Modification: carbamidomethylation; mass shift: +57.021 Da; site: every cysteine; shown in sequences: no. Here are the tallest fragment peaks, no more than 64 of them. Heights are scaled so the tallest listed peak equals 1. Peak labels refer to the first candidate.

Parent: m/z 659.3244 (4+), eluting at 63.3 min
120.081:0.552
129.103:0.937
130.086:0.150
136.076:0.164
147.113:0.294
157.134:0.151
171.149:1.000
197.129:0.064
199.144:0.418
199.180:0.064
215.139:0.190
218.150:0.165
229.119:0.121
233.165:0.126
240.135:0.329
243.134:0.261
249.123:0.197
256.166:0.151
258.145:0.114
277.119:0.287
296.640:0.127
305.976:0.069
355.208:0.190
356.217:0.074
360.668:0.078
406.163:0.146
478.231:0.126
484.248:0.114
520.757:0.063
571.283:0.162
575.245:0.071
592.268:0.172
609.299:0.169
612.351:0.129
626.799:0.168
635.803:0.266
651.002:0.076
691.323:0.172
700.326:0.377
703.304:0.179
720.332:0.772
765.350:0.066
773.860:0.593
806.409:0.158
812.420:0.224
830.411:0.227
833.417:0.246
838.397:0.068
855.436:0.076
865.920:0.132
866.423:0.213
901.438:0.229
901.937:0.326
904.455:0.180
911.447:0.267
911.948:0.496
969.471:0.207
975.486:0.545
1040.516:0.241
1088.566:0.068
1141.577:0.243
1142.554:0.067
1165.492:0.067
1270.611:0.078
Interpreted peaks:
| m/z | ion |
|---|---|
| 120.081 | imm F |
| 129.103 | y1-18 |
| 130.086 | y1-17 |
| 136.076 | imm Y |
| 147.113 | y1 |
| 218.150 | y2 |
| 240.135 | b2-18 |
| 249.123 | FE-28 internal |
| 256.166 | IAA internal |
| 258.145 | b2 |
| 277.119 | FE internal |
| 296.640 | b5(2+) |
| 355.208 | y3 |
| 360.668 | b6(2+) |
| 406.163 | FEE internal |
| 478.231 | b4 |
| 484.248 | y4 |
| 520.757 | y9(2+) |
| 571.283 | y10(2+) |
| 575.245 | b5-17 |
| 592.268 | b5 |
| 612.351 | y5 |
| 626.799 | y11-18(2+) |
| 635.803 | y11(2+) |
| 691.323 | y12-18(2+) |
| 700.326 | y12(2+) |
| 703.304 | b6-17 |
| 720.332 | b6 |
| 765.350 | y13-17(2+) |
| 773.860 | y13(2+) |
| 830.411 | y14(2+) |
| 833.417 | b7 |
| 838.397 | y7-17 |
| 855.436 | y7 |
| 865.920 | y15(2+) |
| 866.423 | y15(2+)+i |
| 901.438 | y16(2+) |
| 901.937 | y16(2+)+i |
| 904.455 | b8 |
| 969.471 | y8 |
| 975.486 | b9 |
| 1040.516 | y9 |
| 1088.566 | b10 |
| 1141.577 | y10 |
| 1270.611 | y11 |
Best match: KEGYNQIAAIFEETANNEKEHAK
How sure: 99%
Other contenders: -
Chemical formula: C114H176N32O40 | Calculated mass: 2633.2722 Da | Mass error: -1.4 ppm | Matched intensity: 72% | Bond coverage: 19 of 22 | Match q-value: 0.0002 | Source protein: Rubrerythrin (rbr, Q18A24) | Protein's organism: Clostridioides difficile | Measured neutral mass: 2633.268 Da | Order not shown by the fragments: K1-E2, G3-Y4, N17-E18

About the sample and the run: The sample was taken from Clostridioides difficile 630. Experimental condition: strain: 630; material: spores; extract: total spore proteins, urea 8 M. The sample was digested using trypsin. MS/MS on Q Exactive HF, fragmentation by HCD.